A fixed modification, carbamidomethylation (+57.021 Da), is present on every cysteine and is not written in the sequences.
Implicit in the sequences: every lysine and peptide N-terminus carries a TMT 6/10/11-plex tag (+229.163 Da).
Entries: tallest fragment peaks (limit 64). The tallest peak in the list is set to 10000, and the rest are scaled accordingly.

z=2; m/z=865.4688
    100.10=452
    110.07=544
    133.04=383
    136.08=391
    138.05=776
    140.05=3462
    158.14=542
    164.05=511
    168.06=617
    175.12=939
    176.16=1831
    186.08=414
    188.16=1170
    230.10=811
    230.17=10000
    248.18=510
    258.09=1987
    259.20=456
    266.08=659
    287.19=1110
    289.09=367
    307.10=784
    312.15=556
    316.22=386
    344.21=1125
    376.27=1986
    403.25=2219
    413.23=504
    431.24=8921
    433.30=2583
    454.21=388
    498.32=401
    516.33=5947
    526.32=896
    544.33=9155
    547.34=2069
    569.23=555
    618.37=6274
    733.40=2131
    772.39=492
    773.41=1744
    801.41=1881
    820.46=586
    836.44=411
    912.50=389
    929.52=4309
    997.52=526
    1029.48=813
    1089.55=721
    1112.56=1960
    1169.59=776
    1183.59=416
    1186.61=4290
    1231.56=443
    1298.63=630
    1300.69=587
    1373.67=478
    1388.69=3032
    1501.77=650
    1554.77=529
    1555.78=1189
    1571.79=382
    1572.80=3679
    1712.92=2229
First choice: GGSLPCPVDANGK (99%)
PTMs: only the fixed ones; Chemical formula: C68[13C]8H126N18[15N]2O23S; Mass error: -0.2 ppm; Explained intensity: 71%; Backbone bonds with an ion: 11 of 12; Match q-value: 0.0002; Protein: Isoleucine--tRNA ligase, cytoplasmic (NEMVEDRAFT_v1g168885, A7SCA3); Precursor neutral mass: 1728.923 Da
Peak identities: C(cam) immonium (133.04), int. PC-CO (230.10), whole tag (230.17), int. PC (258.09), a1 (259.20), b1 (287.19), int. PVD (312.15), a2 (316.22), b2 (344.21), y1 (376.27), a3 (403.25), b3-H2O (413.23), b3 (431.24), y2 (433.30), int. PCPV (454.21), a4 (516.33), b4-H2O (526.32), b4 (544.33), y3 (547.34), int. PCPVD (569.23), y4 (618.37), y5 (733.40), a6 (773.41), b6 (801.41), y7-NH3 (912.50), y7 (929.52), b8 (997.52), y8 (1089.55), b9 (1112.56), b10 (1183.59), y9 (1186.61)

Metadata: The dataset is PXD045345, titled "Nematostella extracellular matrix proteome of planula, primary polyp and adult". The sample is from Nematostella vectensis. Recorded for this sample: material: decellularized mesoglea (extracellular matrix). The enzyme used for digestion was trypsin. Instrument: Q Exactive.